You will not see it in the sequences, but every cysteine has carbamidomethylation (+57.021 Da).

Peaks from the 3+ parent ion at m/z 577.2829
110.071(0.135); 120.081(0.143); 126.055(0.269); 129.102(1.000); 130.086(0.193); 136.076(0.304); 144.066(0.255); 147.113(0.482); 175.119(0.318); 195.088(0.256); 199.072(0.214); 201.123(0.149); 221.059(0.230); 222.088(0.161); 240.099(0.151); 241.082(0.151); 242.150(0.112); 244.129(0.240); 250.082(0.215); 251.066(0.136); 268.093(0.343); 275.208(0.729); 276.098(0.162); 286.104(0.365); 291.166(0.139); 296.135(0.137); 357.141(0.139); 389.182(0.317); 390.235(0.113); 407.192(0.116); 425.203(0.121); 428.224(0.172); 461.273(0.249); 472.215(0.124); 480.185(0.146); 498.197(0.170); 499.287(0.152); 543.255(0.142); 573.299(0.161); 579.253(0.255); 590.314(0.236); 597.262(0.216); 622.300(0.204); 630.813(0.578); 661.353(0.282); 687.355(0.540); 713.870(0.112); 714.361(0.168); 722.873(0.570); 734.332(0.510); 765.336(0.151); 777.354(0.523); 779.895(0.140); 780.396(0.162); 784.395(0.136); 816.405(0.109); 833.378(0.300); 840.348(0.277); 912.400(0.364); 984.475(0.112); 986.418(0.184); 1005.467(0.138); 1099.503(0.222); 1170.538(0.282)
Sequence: (+42.01)-ENALDRAEQAEADKK
Match confidence: 50%
Other possibilities: (+42.01)-ENAIDRAEQAEADKK - 50%
Neutral mass: 1728.827 Da
Explained peaks (first sequence):
| m/z | ion |
|---|---|
| 147.113 | y1 |
| 275.208 | y2 |
| 390.235 | y3 |
| 461.273 | y4 |
| 590.314 | y5 |
| 661.353 | y6 |
| 573.299 | y10^2+ |
| 630.813 | y11^2+ |
| 687.355 | y12^2+ |
| 722.873 | y13^2+ |
| 779.895 | y14^2+ |
| 286.104 | b2 |
| 357.141 | b3 |
| 129.102 | y1-H2O |
| 130.086 | y1-NH3 |
| 622.300 | y11-NH3^2+ |
| 713.870 | y13-H2O^2+ |
| 714.361 | y13-NH3^2+ |
| 268.093 | b2-H2O |
| 144.066 | a1 |
| 472.215 | DRAE internal |
| 780.396 | y14^2+ isotope |

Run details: Sample origin: Homo sapiens. Sample details: clinical group: histologically normal; time: adult; material: prostate; extract: SDS-PAGE gel protein fractionation; method: gel fractionation, LTQ Orbitrap Elite; fraction: 16. Protein digestion was performed with trypsin. The fragmentation method was HCD.